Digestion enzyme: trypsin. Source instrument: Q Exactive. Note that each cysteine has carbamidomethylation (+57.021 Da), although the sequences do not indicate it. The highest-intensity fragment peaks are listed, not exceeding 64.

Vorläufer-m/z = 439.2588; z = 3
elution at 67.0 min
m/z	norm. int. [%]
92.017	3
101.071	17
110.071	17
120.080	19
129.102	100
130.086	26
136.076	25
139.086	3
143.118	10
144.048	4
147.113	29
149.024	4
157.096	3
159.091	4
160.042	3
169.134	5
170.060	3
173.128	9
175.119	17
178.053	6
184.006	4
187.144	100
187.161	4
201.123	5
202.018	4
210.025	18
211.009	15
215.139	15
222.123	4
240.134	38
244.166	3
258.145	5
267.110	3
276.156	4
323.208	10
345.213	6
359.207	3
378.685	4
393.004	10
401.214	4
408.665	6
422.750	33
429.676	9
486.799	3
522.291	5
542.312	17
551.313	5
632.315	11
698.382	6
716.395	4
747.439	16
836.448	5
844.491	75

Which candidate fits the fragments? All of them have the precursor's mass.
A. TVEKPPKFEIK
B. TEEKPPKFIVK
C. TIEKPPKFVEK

Candidate C, TIEKPPKFVEK.

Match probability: 0.99
Annotated peaks:
- y1, 147.113
- y2, 276.156
- y4, 522.291
- y6, 747.439
- y7, 844.491
- y7 2+, 422.750
- y8 2+, 486.799
- y9 2+, 551.313
- b2, 215.139
- y1-H2O, 129.102
- y1-NH3, 130.086
- y2-H2O, 258.145
- y9-H2O 2+, 542.312
- a2, 187.144
- int. KPP, 323.208
- int. PPKFVE, 698.382
- imm(F), 120.080